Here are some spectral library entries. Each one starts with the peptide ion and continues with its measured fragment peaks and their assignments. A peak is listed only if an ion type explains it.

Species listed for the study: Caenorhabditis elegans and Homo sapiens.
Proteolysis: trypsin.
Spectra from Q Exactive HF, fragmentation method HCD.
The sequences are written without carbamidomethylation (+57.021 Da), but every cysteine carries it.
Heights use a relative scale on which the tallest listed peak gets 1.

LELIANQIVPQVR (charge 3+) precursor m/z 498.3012
158.092   0.093 [y1-NH3]; 175.119   0.408 [y1]; 185.128   0.084 [internal IA];
185.165   0.094 [internal IV-CO]; 186.087   0.190 [internal AN]; 197.128   0.120 [internal VP];
199.180   0.578 [internal LI-CO]; 213.160   0.070 [internal IV]; 215.139   0.583 [a2];
226.118   0.271 [internal PQ]; 227.175   0.381 [internal LI]; 243.109   0.133 [internal NQ];
243.134   0.883 [b2]; 250.153   0.430 [y4^2+]; 274.186   0.086 [y2];
314.144   0.093 [internal ANQ]; 325.186   0.105 [internal VPQ]; 356.219   0.698 [b3];
402.245   0.097 [y3]; 441.308   0.105 [a4]; 469.302   0.214 [b4];
482.273   0.221 [y4-NH3]; 540.339   0.217 [b5]; 598.368   1.000 [y5];
637.349   0.100 [b6-NH3]; 654.381   0.077 [b6]; 711.452   0.358 [y6];
765.411   0.086 [b7-NH3]; 782.440   0.162 [b7]
Certainty: 99%

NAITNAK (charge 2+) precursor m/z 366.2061
84.081   0.276 [Imm-K-NH3]; 86.097   0.810 [Imm-L/I]; 87.056   0.389 [a1];
129.102   0.365 [y1-H2O]; 130.087   0.182 [y1-NH3]; 147.113   0.318 [y1];
157.134   0.142 [internal AI-CO]; 158.092   0.962 [a2]; 169.061   0.165 [b2-NH3];
185.129   0.067 [internal AI]; 186.088   0.381 [b2]; 200.140   0.060 [y2-H2O];
201.124   0.058 [y2-NH3]; 216.098   0.177 [internal TN]; 218.150   0.379 [y2];
265.155   0.050 [y5-NH3^2+]; 282.145   0.059 [b3-NH3]; 287.135   0.147 [internal TNA];
299.173   0.059 [b3]; 315.166   0.143 [y3-NH3]; 329.182   0.079 [internal ITN];
332.193   0.312 [y3]; 400.221   0.057 [b4]; 416.214   0.074 [y4-NH3];
433.240   1.000 [y4]; 546.325   0.304 [y5]; 617.356   0.074 [y6]
Certainty: 99%

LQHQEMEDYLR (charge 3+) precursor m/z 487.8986
101.072   0.424 [Imm-Q]; 102.055   0.440 [Imm-E]; 104.053   0.473 [Imm-M];
110.072   0.854 [Imm-H]; 136.076   0.624 [Imm-Y]; 158.093   0.144 [y1-NH3];
175.119   1.000 [y1]; 288.203   0.326 [y2]; 318.658   0.143 [b5^2+];
379.211   0.168 [b3]; 451.268   0.608 [y3]; 566.294   0.537 [y4];
636.314   0.260 [b5]; 677.324   0.192 [y5-H2O]; 695.338   0.411 [y5];
826.382   0.153 [y6]
Certainty: 99%